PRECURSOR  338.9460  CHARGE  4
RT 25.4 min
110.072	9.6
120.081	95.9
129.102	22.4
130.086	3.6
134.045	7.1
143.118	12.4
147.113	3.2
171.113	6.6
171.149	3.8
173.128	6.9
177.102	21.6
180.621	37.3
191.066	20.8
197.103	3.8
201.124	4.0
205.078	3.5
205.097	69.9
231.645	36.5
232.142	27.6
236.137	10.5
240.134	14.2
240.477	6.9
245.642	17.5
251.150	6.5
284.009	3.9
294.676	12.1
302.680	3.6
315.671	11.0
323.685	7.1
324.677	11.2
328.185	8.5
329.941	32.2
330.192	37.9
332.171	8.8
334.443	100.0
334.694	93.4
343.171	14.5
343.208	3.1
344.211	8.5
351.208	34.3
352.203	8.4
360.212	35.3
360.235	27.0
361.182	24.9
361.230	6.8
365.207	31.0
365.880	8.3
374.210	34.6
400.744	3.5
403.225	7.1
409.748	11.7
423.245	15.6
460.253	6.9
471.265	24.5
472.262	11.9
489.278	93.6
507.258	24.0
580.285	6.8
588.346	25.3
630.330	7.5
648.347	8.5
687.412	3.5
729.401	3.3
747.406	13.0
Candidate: EKLHGTVVEGRK (near certain)
Modifications: none | Elemental formula: C58H101N19O18 | Theoretical neutral mass: 1351.7572 Da | Error: -1.7 ppm | Intensity explained: 49% | Measured neutral mass: 1351.755 Da
Fragment assignments:
110.072,Imm-H
129.102,y1-H2O
130.086,y1-NH3
147.113,y1
173.128,internal TV-CO
180.621,y3++
201.124,internal TV
236.137,y4-H2O++
240.134,b2-H2O
245.642,b4-H2O++
251.150,internal LH
294.676,y5++
324.677,b6-H2O++
328.185,y9+++
334.443,precursor-H2O++++
334.694,precursor-H2O++++ M+1
343.171,internal EGR
343.208,y3-NH3
344.211,y6++
360.235,y3
365.880,y10+++
374.210,b7-H2O++
423.245,y8++
471.265,y4-H2O
489.278,y4
588.346,y5
648.347,b6-H2O
687.412,y6

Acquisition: This one is from Homo sapiens. Protein digestion was performed with trypsin. Peptide fragmentation: HCD.